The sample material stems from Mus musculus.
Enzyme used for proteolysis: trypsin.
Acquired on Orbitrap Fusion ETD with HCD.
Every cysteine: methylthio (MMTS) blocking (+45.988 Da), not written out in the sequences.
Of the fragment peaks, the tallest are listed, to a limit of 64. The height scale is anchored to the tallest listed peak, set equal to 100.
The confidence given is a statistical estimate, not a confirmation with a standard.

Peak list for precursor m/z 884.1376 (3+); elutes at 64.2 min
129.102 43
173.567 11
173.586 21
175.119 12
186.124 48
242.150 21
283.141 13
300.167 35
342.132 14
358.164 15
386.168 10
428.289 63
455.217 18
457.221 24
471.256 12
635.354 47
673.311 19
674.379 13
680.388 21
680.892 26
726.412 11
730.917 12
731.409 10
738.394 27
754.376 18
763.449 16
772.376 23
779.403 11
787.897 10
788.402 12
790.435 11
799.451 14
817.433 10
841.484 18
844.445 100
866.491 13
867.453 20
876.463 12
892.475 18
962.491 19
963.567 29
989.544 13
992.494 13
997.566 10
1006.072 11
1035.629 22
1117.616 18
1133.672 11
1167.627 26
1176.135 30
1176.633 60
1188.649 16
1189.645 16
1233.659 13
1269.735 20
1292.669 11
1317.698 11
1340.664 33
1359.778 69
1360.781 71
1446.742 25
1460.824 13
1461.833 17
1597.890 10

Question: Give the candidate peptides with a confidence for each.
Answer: GKNPEDLIWHTPEGISIKPLYSR
Chance of being right: 0.99

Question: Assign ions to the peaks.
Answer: y1 +R (175.119), y5 (635.354), y6 +K (763.449), y8 +SI (963.567), y10 +GI (1133.672), y12 +PE (1359.778), y12^2 (680.388), y13 +T (1460.824), y13^2 (730.917), y14 +H (1597.890), y14^2 (799.451), y15^2 +W (892.475), y20^2 (1176.135), b2 +GK (186.124), b3 +N (300.167), b7 (754.376), b8 +I (867.453), b14^2 (787.897), y14-H2O^2 (790.435), y20-NH3^2 (1167.627), b3-NH3 (283.141), internal PED (342.132), internal EDL (358.164), internal PEDL (455.217), y12^2 13C (680.892), b14^2 13C (788.402), y20^2 13C (1176.633), y12 13C (1360.781), y13 13C (1461.833)

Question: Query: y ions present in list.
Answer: y1, y5, y6, y8, y10, y12, y13, y14, y15 and y20.

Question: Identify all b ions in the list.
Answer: b2, b3, b7, b8 and b14.

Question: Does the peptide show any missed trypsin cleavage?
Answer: 1 (after K2).

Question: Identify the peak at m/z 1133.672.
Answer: The peak at m/z 1133.672 is y10: the last 10 residues (GISIKPLYSR), charge 1+.